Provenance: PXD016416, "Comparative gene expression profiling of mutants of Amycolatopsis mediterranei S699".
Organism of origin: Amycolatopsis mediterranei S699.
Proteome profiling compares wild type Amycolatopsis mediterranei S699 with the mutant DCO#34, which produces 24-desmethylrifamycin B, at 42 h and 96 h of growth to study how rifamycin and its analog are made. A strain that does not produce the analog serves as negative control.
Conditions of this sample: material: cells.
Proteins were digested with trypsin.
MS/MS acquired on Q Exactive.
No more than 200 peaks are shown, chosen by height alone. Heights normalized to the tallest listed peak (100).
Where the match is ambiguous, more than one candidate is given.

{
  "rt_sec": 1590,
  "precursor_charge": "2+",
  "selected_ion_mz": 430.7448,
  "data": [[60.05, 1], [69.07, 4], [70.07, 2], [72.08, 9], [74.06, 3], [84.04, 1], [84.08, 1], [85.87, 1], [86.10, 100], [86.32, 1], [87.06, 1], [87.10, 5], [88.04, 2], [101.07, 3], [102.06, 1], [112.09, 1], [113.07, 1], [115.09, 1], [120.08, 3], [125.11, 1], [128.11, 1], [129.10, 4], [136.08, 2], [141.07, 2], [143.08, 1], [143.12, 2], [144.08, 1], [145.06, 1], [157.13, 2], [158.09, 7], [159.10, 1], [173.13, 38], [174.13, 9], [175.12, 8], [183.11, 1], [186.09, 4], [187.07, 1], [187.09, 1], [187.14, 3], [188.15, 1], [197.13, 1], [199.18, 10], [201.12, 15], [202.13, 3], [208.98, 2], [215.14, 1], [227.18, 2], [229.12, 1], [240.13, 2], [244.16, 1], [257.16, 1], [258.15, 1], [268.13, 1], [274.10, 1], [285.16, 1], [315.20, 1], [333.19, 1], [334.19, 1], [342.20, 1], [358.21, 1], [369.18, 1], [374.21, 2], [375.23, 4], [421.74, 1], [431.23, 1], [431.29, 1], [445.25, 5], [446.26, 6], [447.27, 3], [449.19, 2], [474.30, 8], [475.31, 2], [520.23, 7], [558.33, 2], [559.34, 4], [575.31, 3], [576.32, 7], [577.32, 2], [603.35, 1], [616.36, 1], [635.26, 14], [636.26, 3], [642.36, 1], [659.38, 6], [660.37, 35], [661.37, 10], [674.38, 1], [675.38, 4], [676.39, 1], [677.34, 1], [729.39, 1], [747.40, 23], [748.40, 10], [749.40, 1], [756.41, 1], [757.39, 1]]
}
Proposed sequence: ISGEVTVR [near certain]
Monoisotopic mass: 859.4763 Da | Intensity explained: 58% | Backbone bonds with an ion: 6 of 7 | Source protein: DUF2505 domain-containing protein (RAM_02310, A0A9R0U5W6) | Species: Amycolatopsis mediterranei | Precursor neutral mass: 859.475 Da | Residues the ladder does not order: T6-V7
Ion assignments: imm(S) at 60.05 | imm(V) at 72.08 | imm(T) at 74.06 | imm(E-H2O) at 84.04 | imm(L/I) at 86.10 | imm(L/I) isotope at 87.10 | imm(E) at 102.06 | imm(R-NH3) at 112.09 | internal-SG at 145.06 | y1-NH3 at 158.09 | y1-NH3 isotope at 159.10 | a2 at 173.13 | a2 isotope at 174.13 | y1 at 175.12 | b2-H2O at 183.11 | internal-GE at 187.07 | b2 at 201.12 | b2 isotope at 202.13 | b3-H2O at 240.13 | y2-NH3 at 257.16 | b3 at 258.15 | internal-SGE at 274.10 | y3-NH3 at 358.21 | b4-H2O at 369.18 | y3 at 375.23 | p-H2O 2+ at 421.74 | y4 at 474.30 | y4 isotope at 475.31 | y6-H2O at 642.36 | y7-H2O at 729.39 | y7 at 747.40 | y7 isotope at 748.40 | y7 2nd isotope at 749.40
Probably mixed in: NAVELASR (2+, m/z 430.23): b2 at 186.09 | b3 at 285.16 | y3 at 333.19 | y5 at 575.31 | y6 at 674.38